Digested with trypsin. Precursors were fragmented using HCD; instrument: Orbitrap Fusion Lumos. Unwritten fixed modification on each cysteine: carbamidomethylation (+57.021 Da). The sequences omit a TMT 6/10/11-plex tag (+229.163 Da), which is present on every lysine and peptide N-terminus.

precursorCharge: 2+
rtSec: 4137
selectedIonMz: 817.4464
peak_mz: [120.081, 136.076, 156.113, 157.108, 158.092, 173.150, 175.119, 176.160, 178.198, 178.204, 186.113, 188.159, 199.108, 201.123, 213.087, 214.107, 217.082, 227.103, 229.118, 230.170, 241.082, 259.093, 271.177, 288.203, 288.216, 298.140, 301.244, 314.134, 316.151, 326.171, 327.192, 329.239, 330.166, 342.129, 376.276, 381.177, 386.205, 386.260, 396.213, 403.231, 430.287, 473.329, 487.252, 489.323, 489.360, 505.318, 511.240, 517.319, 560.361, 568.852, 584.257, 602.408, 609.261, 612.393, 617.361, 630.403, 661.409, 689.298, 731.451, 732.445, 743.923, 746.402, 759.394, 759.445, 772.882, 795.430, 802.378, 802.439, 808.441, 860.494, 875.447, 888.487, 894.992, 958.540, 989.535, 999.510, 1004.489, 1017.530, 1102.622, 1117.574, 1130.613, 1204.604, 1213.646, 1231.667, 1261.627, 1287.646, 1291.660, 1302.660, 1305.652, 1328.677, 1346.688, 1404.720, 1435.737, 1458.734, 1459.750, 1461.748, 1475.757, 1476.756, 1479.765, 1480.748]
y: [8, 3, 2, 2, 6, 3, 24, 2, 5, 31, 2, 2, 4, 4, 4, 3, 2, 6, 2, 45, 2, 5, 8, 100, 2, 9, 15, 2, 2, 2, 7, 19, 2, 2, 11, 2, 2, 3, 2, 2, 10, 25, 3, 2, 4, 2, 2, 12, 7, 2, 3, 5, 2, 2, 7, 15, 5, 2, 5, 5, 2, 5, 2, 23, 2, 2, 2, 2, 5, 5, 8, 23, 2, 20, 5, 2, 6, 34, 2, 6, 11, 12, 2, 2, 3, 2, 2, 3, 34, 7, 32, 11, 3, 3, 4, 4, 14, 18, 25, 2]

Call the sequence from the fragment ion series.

Neutral precursor mass: 1632.878 Da, from m/z 817.4464 at charge 2+.

y ladder as read from the C-terminus, with water plus a proton (19.018) as the base:
y1 175.119: +156.101 = R
y2 288.203: +113.084 = L/I
y3 403.231: +115.028 = D
y5 617.361: +214.130 = a gap that may be L/I + T (this step gives no order)
y6 746.402: +129.041 = E
y7 875.447: +129.045 = E
y8 1004.489: +129.042 = E
y9 1117.574: +113.085 = L/I
y10 1204.604: +87.030 = S
y11 1305.652: +101.048 = T
Gap between the last y ion and the whole peptide (MH+): 328.23 = V with the terminal +229.16

Take a proton (1.007) as the start and read the b series from the N-terminus:
b1 329.239: +328.232 = V with the terminal +229.16
b2 430.287: +101.048 = T
b3 517.319: +87.032 = S
b4 630.403: +113.084 = L/I
b5 759.445: +129.042 = E
b6 888.487: +129.042 = E
b7 1017.530: +129.043 = E
b8 1130.613: +113.083 = L/I
b9 1231.667: +101.054 = T
b10 1346.688: +115.021 = D
MH+ minus water minus the last b ion: 269.19 = a gap that may be L/I + R (this step gives no order)

The peptide matched here is VTSLEEELTDLR; its mass is calculated as 1632.877 Da. The steps do not tell L from I, so the letters chosen there are not shown by the ladders.

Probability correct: 99%
Peaks accounted for:
157.11  y1-H2O+
158.09  y1-NH3+
175.12  y1+
201.12  int. SL
217.08  int. TD
229.12  int. DL
230.17  tag ion
241.08  int. EE-H2O
259.09  int. EE
271.18  y2-NH3+
288.20  y2+
301.24  a1+
329.24  b1+
330.17  int. SLE
386.21  y3-NH3+
403.23  y3+
430.29  b2+
487.25  y4-NH3+
489.32  a3+
517.32  b3+
602.41  a4+
612.39  b4-H2O+
617.36  y5+
630.40  b4+
731.45  a5+
746.40  y6+
759.45  b5+
808.44  prec-H2O++
860.49  a6+
875.45  y7+
888.49  b6+
989.54  a7+
1004.49  y8+
1017.53  b7+
1102.62  a8+
1117.57  y9+
1130.61  b8+
1204.60  y10+
1213.65  b9-H2O+
1231.67  b9+
1287.65  y11-H2O+
1305.65  y11+
1328.68  b10-H2O+
1346.69  b10+